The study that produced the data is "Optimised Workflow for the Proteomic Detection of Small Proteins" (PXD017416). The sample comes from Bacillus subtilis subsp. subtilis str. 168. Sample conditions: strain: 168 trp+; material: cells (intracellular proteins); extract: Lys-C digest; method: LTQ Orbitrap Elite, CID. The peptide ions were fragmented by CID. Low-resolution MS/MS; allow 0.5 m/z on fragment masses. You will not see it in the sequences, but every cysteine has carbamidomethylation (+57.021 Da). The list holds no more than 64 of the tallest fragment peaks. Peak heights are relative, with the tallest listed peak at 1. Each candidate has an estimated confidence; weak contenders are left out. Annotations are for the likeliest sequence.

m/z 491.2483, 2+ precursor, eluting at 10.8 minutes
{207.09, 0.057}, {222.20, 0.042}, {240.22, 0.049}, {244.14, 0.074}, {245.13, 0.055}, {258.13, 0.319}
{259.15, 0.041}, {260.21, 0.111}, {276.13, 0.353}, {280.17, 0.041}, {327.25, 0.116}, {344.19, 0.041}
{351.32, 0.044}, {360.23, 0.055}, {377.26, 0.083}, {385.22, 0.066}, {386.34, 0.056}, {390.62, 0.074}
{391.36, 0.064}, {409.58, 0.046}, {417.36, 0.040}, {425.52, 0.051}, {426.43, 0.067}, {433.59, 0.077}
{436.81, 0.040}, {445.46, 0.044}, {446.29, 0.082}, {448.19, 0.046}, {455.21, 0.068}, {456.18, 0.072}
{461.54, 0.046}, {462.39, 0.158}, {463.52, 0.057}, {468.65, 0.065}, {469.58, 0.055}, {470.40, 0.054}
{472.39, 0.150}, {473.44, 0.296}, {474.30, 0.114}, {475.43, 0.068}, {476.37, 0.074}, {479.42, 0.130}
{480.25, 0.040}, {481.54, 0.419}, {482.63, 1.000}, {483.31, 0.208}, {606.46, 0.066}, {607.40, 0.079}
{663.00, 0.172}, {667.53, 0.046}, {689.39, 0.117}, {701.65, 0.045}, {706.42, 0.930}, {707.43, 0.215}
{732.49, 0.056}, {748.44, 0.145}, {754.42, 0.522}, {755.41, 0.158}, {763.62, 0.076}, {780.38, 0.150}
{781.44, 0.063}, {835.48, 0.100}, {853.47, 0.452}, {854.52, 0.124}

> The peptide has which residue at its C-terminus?
The residue is lysine (K).

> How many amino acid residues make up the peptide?
A total of 8 residues.

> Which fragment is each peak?
276.13 → y2
391.36 → y3
462.39 → b4
463.52 → b4 iso1
482.63 → precursor-H2O^2+
689.39 → b6-NH3
706.42 → b6
707.43 → b6 iso1
754.42 → y6
755.41 → y6 iso1
835.48 → b7
853.47 → y7
854.52 → y7 iso1

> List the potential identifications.
KVSFEDEK
Match probability: 0.99